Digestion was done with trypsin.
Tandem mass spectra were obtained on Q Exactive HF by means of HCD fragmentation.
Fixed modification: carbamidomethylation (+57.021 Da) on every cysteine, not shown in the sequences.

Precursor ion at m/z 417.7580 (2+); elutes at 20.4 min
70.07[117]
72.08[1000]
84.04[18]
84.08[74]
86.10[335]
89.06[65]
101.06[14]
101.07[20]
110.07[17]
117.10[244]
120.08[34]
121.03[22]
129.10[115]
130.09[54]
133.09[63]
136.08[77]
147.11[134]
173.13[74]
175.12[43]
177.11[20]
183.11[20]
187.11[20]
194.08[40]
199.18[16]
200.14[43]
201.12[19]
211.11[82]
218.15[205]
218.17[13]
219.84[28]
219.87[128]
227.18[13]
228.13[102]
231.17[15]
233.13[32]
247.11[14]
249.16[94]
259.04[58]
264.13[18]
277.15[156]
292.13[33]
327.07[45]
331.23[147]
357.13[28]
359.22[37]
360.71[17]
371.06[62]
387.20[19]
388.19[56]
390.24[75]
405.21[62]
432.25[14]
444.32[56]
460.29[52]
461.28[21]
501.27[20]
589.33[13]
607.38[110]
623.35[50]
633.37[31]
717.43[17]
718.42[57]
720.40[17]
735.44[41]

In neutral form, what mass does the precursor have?
The calculation (m/z − 1.00728) × 2 returns 833.501 Da.

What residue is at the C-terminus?
K, that is, lysine.

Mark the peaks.
y1 at 147.11 | y2 at 218.15 | y3 at 331.23 | y4 at 444.32 | y5 at 607.38 | y6 at 735.44 | b2 at 228.13 | y1-18 at 129.10 | y1-17 at 130.09 | y2-17 at 201.12 | y6-17 at 718.42 | b2-17 at 211.11 | a2 at 200.14 | int(LL-28) at 199.18 | int(LL) at 227.18 | int(YL-28) at 249.16 | int(QY-28) at 264.13 | int(YL) at 277.15 | int(QY) at 292.13 | int(YLL) at 390.24 | int(QYL) at 405.21 | V immonium at 72.08 | Q-17 immonium at 84.04 | K-17 immonium at 84.08 | L/I immonium at 86.10 | Q immonium at 101.07 | Y immonium at 136.08

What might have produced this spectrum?
- VQYLLAK, probability 0.99

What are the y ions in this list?
y1, y2, y3, y4, y5 and y6.

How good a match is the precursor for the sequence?
The calculated m/z comes out at 417.7578, for an error of +0.4 ppm.

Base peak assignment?
The peak at m/z 72.08 is V immonium: the immonium ion of valine.

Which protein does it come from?
40S ribosomal protein S9, putative (PF3D7_0520000, Q8I3R0), residues 45 to 51.